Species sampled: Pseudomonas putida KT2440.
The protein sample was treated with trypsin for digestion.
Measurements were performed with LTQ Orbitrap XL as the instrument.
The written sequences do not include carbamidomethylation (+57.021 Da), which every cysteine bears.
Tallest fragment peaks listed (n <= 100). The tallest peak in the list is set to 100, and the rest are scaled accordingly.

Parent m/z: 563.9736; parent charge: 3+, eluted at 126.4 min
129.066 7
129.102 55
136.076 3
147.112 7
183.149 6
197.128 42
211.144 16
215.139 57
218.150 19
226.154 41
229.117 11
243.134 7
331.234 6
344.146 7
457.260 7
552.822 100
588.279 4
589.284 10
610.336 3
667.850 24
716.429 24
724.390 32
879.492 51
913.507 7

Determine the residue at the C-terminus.
Lysine (K)

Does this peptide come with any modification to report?
Negative.

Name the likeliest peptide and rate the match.
EILDDPKYGSQILAK
Reliability: 0.99
Next best: none

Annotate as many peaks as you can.
147.112 y1; 218.150 y2; 331.234 y3; 716.429 y7; 879.492 y8; 552.822 y10++; 610.336 y11++; 667.850 y12++; 724.390 y13++; 243.134 b2; 129.102 y1-H2O; 215.139 a2; 226.154 int(PK); 229.117 int(LD); 344.146 int(LDD); 136.076 Y immonium